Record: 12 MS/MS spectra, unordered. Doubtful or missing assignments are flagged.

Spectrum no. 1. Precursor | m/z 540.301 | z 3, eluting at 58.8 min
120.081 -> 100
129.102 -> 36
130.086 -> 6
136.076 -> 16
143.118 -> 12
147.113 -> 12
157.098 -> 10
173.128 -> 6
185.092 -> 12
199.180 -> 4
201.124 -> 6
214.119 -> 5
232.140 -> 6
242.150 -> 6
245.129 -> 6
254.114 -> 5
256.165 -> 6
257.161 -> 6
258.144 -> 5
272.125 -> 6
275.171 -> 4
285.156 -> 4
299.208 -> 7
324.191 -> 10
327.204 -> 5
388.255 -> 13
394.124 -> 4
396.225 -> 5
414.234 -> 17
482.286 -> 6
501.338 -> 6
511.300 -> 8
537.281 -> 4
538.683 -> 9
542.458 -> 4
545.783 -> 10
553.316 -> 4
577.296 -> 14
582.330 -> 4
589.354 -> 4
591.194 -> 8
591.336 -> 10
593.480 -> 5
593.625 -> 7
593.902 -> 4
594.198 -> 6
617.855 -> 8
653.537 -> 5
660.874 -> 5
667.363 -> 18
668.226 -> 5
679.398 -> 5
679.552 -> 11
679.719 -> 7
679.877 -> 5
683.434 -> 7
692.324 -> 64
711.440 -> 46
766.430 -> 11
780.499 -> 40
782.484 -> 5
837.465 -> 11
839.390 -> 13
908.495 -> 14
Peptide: KGIDYDFPS(-18.01)LILQK
Assignment confidence: high
Matched peaks:
120.081 immonium F
692.324 b6+
780.499 y7+
129.102 y1-H2O+
414.234 b4+
136.076 immonium Y
577.296 b5+
388.255 y3+
839.390 b7+
147.113 y1+
299.208 b3+
257.161 y2-H2O+
501.338 y4+
242.150 int LQ
130.086 y1-NH3+
245.129 int FP
258.144 y2-NH3+
396.225 b4-H2O+
394.124 int DYD
275.171 y2+

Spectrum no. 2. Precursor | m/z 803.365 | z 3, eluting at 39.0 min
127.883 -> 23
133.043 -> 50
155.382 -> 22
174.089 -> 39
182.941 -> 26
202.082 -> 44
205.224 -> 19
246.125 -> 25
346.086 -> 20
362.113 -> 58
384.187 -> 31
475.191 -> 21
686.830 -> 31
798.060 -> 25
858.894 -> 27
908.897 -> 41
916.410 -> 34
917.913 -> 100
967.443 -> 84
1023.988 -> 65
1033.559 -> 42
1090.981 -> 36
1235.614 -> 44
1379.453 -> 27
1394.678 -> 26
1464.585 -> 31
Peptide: NSC(+57.02)IVC(+57.02)NMGHSN(+0.98)TEIDVTSLR
Assignment confidence: high
Matched peaks:
917.913 y16++
967.443 y17++
1023.988 y18++
362.113 b3+
133.043 immonium C(cam)
202.082 b2+
1235.614 y11+
1033.559 y9+
908.897 y16-H2O++
174.089 a2+
686.830 y12++
475.191 b4+

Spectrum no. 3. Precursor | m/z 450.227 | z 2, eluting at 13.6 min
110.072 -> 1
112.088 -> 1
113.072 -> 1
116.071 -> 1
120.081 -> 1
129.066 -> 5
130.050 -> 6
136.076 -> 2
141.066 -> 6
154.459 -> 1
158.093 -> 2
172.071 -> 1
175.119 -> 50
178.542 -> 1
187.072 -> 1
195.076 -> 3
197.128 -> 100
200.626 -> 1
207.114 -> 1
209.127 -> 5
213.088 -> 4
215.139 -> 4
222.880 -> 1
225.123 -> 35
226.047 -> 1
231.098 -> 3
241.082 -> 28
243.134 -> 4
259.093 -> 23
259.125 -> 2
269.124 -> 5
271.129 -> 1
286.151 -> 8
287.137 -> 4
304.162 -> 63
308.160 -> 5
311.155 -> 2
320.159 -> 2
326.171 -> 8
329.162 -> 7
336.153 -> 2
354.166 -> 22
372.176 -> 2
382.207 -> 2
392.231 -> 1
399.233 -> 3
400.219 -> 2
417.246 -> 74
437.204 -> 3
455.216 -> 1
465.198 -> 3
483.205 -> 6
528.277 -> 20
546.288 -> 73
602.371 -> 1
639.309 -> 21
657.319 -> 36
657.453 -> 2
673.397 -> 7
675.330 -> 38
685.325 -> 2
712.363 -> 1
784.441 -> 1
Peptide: ELE(-18.01)ELER
Assignment confidence: low
Lower-ranked matches: EIE(-18.01)ELER - very low; ELEE(-18.01)LER - very low
Matched peaks under the best match:
417.246 y3+
546.288 y4+
304.162 y2+
175.119 y1+
657.319 y5+
225.123 b2-H2O+
241.082 int E(-18.01)E
354.166 b3+
639.309 y5-H2O+
528.277 y4-H2O+
326.171 a3+
286.151 y2-H2O+
329.162 y5++
483.205 b4+
215.139 a2+
243.134 b2+
213.088 int E(-18.01)E-CO
287.137 y2-NH3+
399.233 y3-H2O+
465.198 b4-H2O+
158.093 y1-NH3+
400.219 y3-NH3+
320.159 y5-H2O++
372.176 int ELE
336.153 b3-H2O+
112.088 immonium R-NH3
455.216 a4+

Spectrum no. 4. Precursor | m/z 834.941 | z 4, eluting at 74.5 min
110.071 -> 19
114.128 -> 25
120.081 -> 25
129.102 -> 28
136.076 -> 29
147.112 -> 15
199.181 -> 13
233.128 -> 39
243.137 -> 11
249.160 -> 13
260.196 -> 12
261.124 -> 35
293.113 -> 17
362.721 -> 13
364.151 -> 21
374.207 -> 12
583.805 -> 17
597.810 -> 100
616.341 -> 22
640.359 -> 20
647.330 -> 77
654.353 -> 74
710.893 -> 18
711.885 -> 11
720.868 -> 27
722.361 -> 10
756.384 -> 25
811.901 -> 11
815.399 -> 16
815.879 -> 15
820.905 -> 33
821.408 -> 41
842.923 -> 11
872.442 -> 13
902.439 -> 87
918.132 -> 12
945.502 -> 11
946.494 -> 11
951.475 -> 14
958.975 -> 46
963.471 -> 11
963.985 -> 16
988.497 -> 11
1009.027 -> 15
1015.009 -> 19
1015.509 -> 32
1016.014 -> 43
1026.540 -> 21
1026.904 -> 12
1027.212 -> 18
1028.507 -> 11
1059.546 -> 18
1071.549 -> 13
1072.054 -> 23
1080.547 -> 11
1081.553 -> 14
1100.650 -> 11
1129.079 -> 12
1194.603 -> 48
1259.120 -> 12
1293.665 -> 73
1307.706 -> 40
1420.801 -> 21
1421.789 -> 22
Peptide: PYLLVHVDQELLIYEAFPHDSQLGQGNLK
Assignment confidence: very high
Matched peaks:
597.810 b10++
902.439 y16++
647.330 y12++
654.353 b11++
1293.665 y12+
1194.603 b10+
958.975 y17++
1016.014 y18++ isotope
821.408 y15++ isotope
1307.706 b11+
233.128 a2+
261.124 b2+
820.905 y15++
1015.509 y18++
136.076 immonium Y
129.102 y1-H2O+
720.868 y13++
120.081 immonium F
756.384 y14++
1072.054 y19++
616.341 y6+
364.151 int YEA
1420.801 b12+
110.071 immonium H
710.893 b12++
1059.546 y10+
293.113 int YE
147.112 y1+
374.207 b3+
260.196 y2+
1080.547 y28+++
811.901 y15-H2O++
988.497 b26+++

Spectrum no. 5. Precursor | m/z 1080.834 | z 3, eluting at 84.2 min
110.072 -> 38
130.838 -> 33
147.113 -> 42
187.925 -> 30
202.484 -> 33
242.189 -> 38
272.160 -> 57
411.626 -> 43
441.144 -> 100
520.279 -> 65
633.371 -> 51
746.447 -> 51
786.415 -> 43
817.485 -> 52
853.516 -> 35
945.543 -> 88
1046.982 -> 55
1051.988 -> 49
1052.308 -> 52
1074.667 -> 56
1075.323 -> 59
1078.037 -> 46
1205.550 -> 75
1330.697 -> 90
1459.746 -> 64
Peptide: TAVIC(+57.02)QLDYWDESAEEN(+0.98)GNVQALLEMLK
Assignment confidence: moderate
Lower-ranked matches: TAVIC(+57.02)QLDYWDESAEENGN(+0.98)VQALLEMLK - very low
Matched peaks under the best match:
1330.697 y12+
945.543 y8+
520.279 y4+
1459.746 y13+
272.160 b3+
817.485 y7+
746.447 y6+
786.415 b7+
147.113 y1+
242.189 y2-H2O+

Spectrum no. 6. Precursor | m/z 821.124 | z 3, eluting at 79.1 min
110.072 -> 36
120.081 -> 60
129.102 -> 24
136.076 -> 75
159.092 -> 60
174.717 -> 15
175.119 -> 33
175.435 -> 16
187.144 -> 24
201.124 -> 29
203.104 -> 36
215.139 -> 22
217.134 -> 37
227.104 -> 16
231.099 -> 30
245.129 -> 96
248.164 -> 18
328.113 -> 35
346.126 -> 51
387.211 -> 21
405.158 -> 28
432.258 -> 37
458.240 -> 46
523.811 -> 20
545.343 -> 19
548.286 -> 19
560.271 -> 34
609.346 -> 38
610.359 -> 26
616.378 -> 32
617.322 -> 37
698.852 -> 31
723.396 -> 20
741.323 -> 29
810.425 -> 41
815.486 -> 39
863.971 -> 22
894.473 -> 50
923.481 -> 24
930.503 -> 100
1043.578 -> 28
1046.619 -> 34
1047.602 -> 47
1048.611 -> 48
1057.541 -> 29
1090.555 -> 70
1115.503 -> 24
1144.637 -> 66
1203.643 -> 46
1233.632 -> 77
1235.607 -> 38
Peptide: FHVLLTSYELITIDQAALGSIR via the M+1 peak
Assignment confidence: very high
Matched peaks:
930.503 y9+
136.076 immonium Y
1090.555 b9+
1144.637 y11+
120.081 immonium F
1203.643 b10+
815.486 y8+
432.258 y4+
110.072 immonium H
175.119 y1+
616.378 y6+
1043.578 y10+
545.343 y5+

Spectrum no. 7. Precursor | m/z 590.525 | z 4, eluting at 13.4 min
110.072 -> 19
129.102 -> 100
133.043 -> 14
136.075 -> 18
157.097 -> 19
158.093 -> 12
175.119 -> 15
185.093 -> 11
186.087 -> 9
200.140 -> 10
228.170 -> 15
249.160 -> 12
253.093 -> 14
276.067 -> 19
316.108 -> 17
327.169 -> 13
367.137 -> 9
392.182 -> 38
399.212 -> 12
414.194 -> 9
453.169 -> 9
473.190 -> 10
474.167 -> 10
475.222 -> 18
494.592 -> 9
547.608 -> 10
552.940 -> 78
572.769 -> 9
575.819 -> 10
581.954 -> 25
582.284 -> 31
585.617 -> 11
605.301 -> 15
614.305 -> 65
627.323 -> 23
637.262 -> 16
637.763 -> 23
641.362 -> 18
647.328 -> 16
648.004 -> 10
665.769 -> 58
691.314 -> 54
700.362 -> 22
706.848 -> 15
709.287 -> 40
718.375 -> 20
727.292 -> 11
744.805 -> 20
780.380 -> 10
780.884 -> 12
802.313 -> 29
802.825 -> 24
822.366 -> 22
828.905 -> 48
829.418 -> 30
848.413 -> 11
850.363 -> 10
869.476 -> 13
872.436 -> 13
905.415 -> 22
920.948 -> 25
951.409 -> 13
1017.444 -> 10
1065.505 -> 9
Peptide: GSC(+57.02)DVPSPFNHRPGSHLDSHR
Assignment confidence: high
Matched peaks:
552.940 y14+++
614.305 y16+++
828.905 y14++
582.284 y15+++ isotope
581.954 y15+++
920.948 y16++
627.323 y5+
110.072 immonium H
647.328 y17+++
706.848 y12++
175.119 y1+
133.043 immonium C(cam)
872.436 y15++
158.093 y1-NH3+
399.212 y3+
780.884 y13++ isotope
780.380 y13++

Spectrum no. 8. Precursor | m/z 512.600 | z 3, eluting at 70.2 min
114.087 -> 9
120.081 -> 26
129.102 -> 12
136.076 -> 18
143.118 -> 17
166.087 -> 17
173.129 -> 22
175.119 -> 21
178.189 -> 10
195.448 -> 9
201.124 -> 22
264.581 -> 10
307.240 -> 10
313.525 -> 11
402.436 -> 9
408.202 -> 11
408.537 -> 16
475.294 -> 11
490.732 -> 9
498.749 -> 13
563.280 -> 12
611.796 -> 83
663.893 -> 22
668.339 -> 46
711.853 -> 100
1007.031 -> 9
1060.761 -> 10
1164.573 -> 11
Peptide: ISLPEAMQLLQDR with a sodium ion in place of a proton (+21.982 Da); the site is not settled
Assignment confidence: high
Matched peaks:
711.853 y12++
611.796 y10++
668.339 y11++
173.129 a2+
201.124 b2+
175.119 y1+
408.537 y10+++ isotope
498.749 y8++
408.202 y10+++

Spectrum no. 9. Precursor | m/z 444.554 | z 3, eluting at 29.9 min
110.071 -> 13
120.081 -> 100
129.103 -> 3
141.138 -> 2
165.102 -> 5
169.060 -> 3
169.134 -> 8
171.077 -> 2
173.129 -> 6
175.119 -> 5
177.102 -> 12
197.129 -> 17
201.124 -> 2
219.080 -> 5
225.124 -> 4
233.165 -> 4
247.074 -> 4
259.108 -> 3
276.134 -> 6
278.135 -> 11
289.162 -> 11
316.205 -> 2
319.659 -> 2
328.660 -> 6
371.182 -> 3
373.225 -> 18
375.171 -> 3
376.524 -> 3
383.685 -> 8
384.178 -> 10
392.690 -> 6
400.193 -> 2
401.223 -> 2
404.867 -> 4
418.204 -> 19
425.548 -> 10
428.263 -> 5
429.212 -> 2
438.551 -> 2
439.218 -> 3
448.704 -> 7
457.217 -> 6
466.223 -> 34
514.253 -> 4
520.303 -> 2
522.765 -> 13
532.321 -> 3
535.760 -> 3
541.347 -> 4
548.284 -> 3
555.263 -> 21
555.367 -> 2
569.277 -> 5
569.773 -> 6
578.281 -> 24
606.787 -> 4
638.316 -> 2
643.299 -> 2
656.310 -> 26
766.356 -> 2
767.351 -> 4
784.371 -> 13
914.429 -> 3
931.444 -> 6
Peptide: GFT(-18.01)LFQTHENR
Assignment confidence: high
Matched peaks:
120.081 immonium F
466.223 y7++
656.310 y5+
555.263 y4+
418.204 y3+
373.225 a4+
197.129 int T(-18.01)L
522.765 y8++
110.071 immonium H
784.371 y6+
177.102 a2+
278.135 y4++
289.162 y2+
384.178 y6-NH3++
425.548 y10+++
383.685 y6-H2O++
169.134 int T(-18.01)L-CO
328.660 y5++
931.444 y7+
457.217 y7-H2O++
392.690 y6++
276.134 int FQ
175.119 y1+
514.253 y8-NH3++
767.351 y6-NH3+
376.524 y9+++
548.284 b5+
766.356 y6-H2O+
401.223 b4+
438.551 prec-H2O+++
400.193 y3-H2O+

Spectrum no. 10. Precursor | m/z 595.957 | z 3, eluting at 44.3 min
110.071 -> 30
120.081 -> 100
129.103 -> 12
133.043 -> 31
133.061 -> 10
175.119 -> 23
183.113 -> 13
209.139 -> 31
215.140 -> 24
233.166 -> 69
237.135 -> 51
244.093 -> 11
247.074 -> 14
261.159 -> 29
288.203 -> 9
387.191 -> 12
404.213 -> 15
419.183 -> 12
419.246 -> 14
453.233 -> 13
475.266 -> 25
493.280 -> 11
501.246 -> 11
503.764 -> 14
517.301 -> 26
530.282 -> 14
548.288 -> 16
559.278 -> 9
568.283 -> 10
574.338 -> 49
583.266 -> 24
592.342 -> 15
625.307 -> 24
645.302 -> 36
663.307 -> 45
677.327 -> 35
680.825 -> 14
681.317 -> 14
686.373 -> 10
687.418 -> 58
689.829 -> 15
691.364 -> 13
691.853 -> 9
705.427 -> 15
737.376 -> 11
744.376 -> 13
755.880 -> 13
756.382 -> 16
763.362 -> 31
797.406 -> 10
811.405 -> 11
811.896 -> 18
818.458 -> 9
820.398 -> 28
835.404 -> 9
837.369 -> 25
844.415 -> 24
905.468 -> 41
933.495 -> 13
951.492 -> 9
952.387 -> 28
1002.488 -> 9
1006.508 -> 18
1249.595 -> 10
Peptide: FLFENQ(+0.98)TPAHVYYR
Assignment confidence: moderate
Lower-ranked matches: FLFEN(+0.98)QTPAHVYYR - very low
Matched peaks under the best match:
120.081 immonium F
233.166 a2+
905.468 y7+
763.362 y12++
110.071 immonium H
261.159 b2+
625.307 y10++
175.119 y1+
1006.508 y8+
689.829 y11++
680.825 y11-H2O++
681.317 y11-NH3++
503.764 y8++
453.233 y7++
737.376 y5+
501.246 y3+
1249.595 y10+
568.283 y9++
559.278 y9-H2O++

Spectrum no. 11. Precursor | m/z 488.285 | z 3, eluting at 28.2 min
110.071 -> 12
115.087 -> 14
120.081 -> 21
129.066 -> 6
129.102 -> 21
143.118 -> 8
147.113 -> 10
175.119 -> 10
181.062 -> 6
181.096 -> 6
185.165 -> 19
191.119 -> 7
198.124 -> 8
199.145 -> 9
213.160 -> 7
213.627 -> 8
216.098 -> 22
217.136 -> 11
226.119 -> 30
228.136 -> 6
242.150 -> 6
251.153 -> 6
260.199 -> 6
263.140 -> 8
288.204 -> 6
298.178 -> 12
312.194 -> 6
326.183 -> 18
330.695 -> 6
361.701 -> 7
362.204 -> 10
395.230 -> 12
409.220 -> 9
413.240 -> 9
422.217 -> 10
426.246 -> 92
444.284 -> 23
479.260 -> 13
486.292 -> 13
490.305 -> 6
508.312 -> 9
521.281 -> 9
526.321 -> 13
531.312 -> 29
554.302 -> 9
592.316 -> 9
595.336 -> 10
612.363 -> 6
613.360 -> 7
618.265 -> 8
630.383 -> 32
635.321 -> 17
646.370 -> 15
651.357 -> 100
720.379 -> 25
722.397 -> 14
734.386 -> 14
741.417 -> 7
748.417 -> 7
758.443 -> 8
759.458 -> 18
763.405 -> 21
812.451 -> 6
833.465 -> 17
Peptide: LNH(+57.02)VAAGLVSPSLK
Assignment confidence: moderate
Lower-ranked matches: (+57.02)-LNHVAAGLVSPSLK - very low
Matched peaks under the best match:
630.383 y6+
531.312 y5+
720.379 b7+
444.284 y4+
129.102 y1-H2O+
833.465 b8+
110.071 immonium H
298.178 int PSL
422.217 b3+
147.113 y1+
592.316 b5+
521.281 b4+
613.360 y6-NH3+
242.150 int VAA
612.363 y6-H2O+
260.199 y2+
228.136 b2+

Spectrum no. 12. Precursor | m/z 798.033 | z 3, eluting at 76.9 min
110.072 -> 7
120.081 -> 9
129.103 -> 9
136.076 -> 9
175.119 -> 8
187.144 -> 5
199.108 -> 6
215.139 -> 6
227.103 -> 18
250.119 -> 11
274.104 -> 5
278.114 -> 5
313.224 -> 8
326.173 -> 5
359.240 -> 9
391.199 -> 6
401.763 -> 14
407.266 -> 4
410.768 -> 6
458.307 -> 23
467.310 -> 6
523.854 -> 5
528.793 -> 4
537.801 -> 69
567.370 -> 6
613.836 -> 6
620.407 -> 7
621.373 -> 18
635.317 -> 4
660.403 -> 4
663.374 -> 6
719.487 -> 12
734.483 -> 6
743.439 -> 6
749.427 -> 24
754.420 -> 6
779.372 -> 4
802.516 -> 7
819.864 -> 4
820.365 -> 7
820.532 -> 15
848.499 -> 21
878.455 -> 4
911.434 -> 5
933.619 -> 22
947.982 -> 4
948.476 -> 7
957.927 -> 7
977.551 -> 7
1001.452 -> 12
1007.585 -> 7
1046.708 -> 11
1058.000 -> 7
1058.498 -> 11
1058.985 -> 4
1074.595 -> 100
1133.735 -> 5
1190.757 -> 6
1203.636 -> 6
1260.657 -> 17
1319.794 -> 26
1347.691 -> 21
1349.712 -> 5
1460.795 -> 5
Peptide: NYLSYLTAPDYSAFETDIMR and a sodium ion in place of a proton (+21.982 Da), position not fixed by the fragments
Assignment confidence: low
Matched peaks:
1001.452 y17++
250.119 a2+
1058.498 y18++ isotope
120.081 immonium F
136.076 immonium Y
175.119 y1+
1058.000 y18++
957.927 y16++
820.365 y14++ isotope
391.199 b3+
278.114 b2+
911.434 y7+
635.317 y5+
819.864 y14++

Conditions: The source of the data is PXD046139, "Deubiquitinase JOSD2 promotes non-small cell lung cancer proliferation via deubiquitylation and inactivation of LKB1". The biological source of the sample is Homo sapiens. The study asks how the deubiquitinase JOSD2 promotes non-small cell lung cancer growth, and it identifies LKB1 as a substrate whose kinase activity JOSD2 suppresses. Sample conditions: material: cell lysate affinity pull-down. Proteins were subjected to digestion with trypsin. These are HCD spectra acquired on Q Exactive Plus.